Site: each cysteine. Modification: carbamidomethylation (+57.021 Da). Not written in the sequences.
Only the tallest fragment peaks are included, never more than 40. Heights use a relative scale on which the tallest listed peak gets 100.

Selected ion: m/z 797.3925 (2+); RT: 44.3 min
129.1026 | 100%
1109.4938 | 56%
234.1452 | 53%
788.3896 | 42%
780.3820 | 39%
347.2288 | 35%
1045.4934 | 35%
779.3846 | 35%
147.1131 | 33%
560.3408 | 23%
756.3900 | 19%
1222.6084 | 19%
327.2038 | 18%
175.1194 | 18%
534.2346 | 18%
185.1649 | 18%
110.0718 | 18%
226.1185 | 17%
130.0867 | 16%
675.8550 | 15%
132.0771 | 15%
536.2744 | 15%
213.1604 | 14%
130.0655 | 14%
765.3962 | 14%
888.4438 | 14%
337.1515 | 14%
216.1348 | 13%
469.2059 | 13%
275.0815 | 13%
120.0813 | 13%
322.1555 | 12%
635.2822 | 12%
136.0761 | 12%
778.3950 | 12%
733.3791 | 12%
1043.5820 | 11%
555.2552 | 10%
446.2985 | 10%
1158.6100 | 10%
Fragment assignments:
ion	m/z
y1	147.1131
y2	234.1452
y3	347.2288
y4	446.2985
y5	560.3408
y11	1222.6084
y12^2+	675.8550
y1-18	129.1026
y1-17	130.0867
y2-18	216.1348
y10-64	1043.5820
y11-64	1158.6100
b4-18	469.2059
precursor-64^2+	765.3962
precursor-18^2+	788.3896
Possible peptides:
* ENKDTM(ox)DAINVLSK: almost certain, 99%
Precursor mass error: -0.7 ppm; Share of listed intensity explained: 46%; Protein: Pseudouridylate synthase 7 homolog (PUS7, Q96PZ0); Position in protein: 265-278; Neutral mass: 1592.770 Da; Stretches of unproven order: E1-N2, D4-I9
Likely also present: LVNCPETFTPDM(ox)R (2+), giving y1 175.1194, b2 213.1604, y2 322.1555, b3 327.2038, y4 534.2346, y5 635.2822, y9 1109.4938

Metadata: Source organism: Homo sapiens. enzyme=trypsin. The method of fragmentation was HCD.